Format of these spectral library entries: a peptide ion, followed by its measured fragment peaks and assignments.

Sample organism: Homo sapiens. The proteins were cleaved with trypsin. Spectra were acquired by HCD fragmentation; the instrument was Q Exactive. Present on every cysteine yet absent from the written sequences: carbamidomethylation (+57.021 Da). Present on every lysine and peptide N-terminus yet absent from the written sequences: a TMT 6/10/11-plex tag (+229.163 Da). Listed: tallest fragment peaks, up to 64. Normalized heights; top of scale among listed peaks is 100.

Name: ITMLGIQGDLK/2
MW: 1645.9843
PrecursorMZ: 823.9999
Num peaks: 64
101.071 4 immonium Q
110.072 13
120.081 27
136.076 4
173.150 4
175.157 5
176.160 5
185.092 3
186.153 4
188.160 7
229.168 3
230.171 100 cleaved tag
248.181 37
315.260 24 a1
343.255 30 b1
362.207 3
376.276 33 y1
390.202 9
400.273 3
430.287 14
444.303 18 b2
456.339 6
473.330 3
489.361 32 y2
533.333 5
547.350 5 a3
561.327 7
575.344 17 b3
587.374 4
603.406 5
604.396 4
616.295 6
660.436 3 a4
661.410 11 y4
688.430 10 b4
699.332 4
717.341 10
745.450 16 b5
772.442 5 y5-NH3
773.391 7
773.515 3
789.469 8 y5
802.435 3
815.490 3 p-NH3 2+
830.418 7
858.534 6 b6
872.590 4
902.559 3 y6
929.500 3
959.577 11 y7
977.496 3
986.583 3 b7
987.603 3
1058.652 4
1072.659 6 y8
1084.660 8
1158.641 9 b9
1203.694 3 y9
1302.740 3
1304.746 7 y10
1487.869 4
1488.863 7
1489.867 10
1490.872 11
Probability correct: 99%

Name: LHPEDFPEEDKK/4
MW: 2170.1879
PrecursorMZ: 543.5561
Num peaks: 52
110.072 27 immonium H
120.082 26 immonium F
133.061 7
175.119 7
199.108 25 internal PE-CO
226.663 5
227.103 20 internal PE
230.171 60 cleaved tag
289.161 8
304.163 7
315.260 23 a1
339.712 8
342.130 48 internal PED
342.251 4
343.256 66 b1
353.707 8 b4 2+
367.272 42 y2 2+
376.277 17 y1
395.904 4
411.222 40 b5 2+
424.781 4 y3 2+
452.319 34 a2
461.205 4
479.306 4
480.315 100 b2
489.303 7 y4 2+
514.319 5
540.335 9
545.352 28
553.826 27 y5 2+
577.409 4
583.822 4
601.850 6
602.354 74 y6 2+
629.324 5
643.365 44
675.882 15 y7 2+
714.424 5
726.284 5
733.405 6 y8 2+
733.533 4 y2
733.903 8 y8 2+ isotope
742.427 16
799.470 5
821.435 9 b5
825.462 13
843.470 14
1046.555 8
1047.570 14
1049.581 13
1192.638 5
2055.772 4
Probability correct: 99%

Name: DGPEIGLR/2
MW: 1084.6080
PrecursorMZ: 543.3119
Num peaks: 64
101.072 8
102.056 14 immonium E
110.072 82
112.087 14 immonium R-NH3
115.087 13
116.071 15
120.081 35
133.043 8
136.076 25
143.119 10
156.114 7
157.109 6 y1-H2O
158.093 32 y1-NH3
173.150 8
175.119 84 y1
176.160 7
188.160 8
215.066 11
227.103 8
230.171 100 cleaved tag
246.166 7
248.181 9
266.171 7
271.178 11 y2-NH3
273.214 8
284.125 9 internal GPE
288.204 8 y2
298.105 19
316.115 12
319.633 14
328.199 8 y3-NH3
345.196 33 b1
358.229 8
359.211 12
376.277 77
402.219 18 b2
447.315 11
458.314 27 y4
487.276 9
488.254 16
492.749 9
505.322 9
513.337 14
557.278 8
574.381 26
600.314 18
601.328 9
606.367 8
624.367 8
628.316 65 b4
636.281 16
673.444 7
684.404 6 y6
713.398 11
729.399 8
741.425 92 y7
743.419 9
798.421 43 b6
856.453 7
886.414 10
911.501 11 b7
927.494 17
928.495 39
931.501 27
Probability correct: 98%

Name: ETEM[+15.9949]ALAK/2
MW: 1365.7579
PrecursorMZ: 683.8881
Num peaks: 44
173.150 1
175.120 1
175.156 1
230.171 30 cleaved tag
273.213 4
331.219 4 a1
359.214 8 b1
376.277 11 y1
447.313 6 y2
460.259 2 b2
560.395 3 y3
561.306 5 a3
589.305 6 b3
608.868 4
616.846 4
630.866 1
631.439 3 y4
642.885 1
651.387 7
651.889 100 p-CH4SO 2+
672.343 4 b4-CH4SO
674.879 1 p-H2O 2+
676.363 2
714.473 5 y5-CH4SO
743.374 4 b5-CH4SO
745.476 2
807.379 1 b5
856.453 4
921.443 1
927.493 2
944.561 1 y7-CH4SO
945.559 2 y7-CH4SO isotope
1058.962 1
1073.598 1
1144.621 5
1145.645 9
1147.645 10
1149.641 1
1208.604 1
1209.624 1
1210.632 1
1211.621 2
1212.603 2
1213.559 2
Probability correct: 99%

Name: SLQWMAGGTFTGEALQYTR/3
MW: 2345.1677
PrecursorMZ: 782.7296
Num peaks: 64
101.071 6 immonium Q
103.055 7
104.053 22 immonium M
110.072 34
120.081 100 immonium F
136.076 22 immonium Y
159.092 34 immonium W
167.082 16
175.119 15 y1
221.128 7
224.102 9
227.103 12
229.152 8
230.171 79 cleaved tag
248.181 80
285.695 12
315.260 9
317.202 10 b1
340.187 10
343.254 15
376.276 68
430.289 17 b2
439.232 11 y3
447.313 8
473.329 58
477.324 10
489.362 9
506.278 9
506.787 8
512.851 11
530.349 10 a3
558.346 76 b3
567.290 13 y4
570.384 39
593.353 7
605.385 8
639.321 11
654.367 7
680.375 13 y5
695.349 16
716.433 18 a4
717.448 12
744.425 64 b4
748.481 8
751.410 19 y6
768.435 7
770.717 20
808.399 6
875.467 26 b5
880.449 9 y7
912.973 9
937.475 36 y8
944.963 8
945.455 14
946.489 19
958.471 9
1003.521 8 b7
1038.524 28 y9
1042.522 24
1060.548 7 b8
1143.575 7 b9-H2O
1155.567 8
1185.598 11 y10
1409.867 8
Probability correct: 99%

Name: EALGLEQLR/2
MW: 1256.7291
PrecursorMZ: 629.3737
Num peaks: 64
101.072 11 immonium Q
102.056 26 immonium E
110.072 100
112.087 6 immonium R-NH3
116.071 5
120.081 15
133.043 6
136.076 29
158.093 14 y1-NH3
175.119 47 y1
183.150 17
187.072 7
188.160 7
204.098 8
211.145 9
230.171 92 cleaved tag
248.181 8
271.177 7 y2-NH3
288.204 13 y2
301.245 14
317.193 5
325.189 6
326.173 6
329.239 21
331.218 12 a1
343.255 9
359.213 20 b1
376.277 39
402.295 5
416.265 10 y3
430.249 13 b2
430.291 14
447.314 10
489.362 12
501.287 17
543.335 12 b3
600.357 29 b4
602.369 7
614.374 16
626.415 7
631.337 6
632.310 11
697.407 12 y6-H2O
713.442 19 b5
715.419 23 y6
722.372 11
755.454 7
760.368 15
802.448 5
816.470 6
826.451 6
828.498 7 y7
842.488 18 b6
844.465 21
880.431 18
884.490 8
899.537 17 y8
914.486 11
929.556 10
970.549 11 b7
1028.583 7
1084.590 6
1099.620 7
1100.614 42
Probability correct: 99%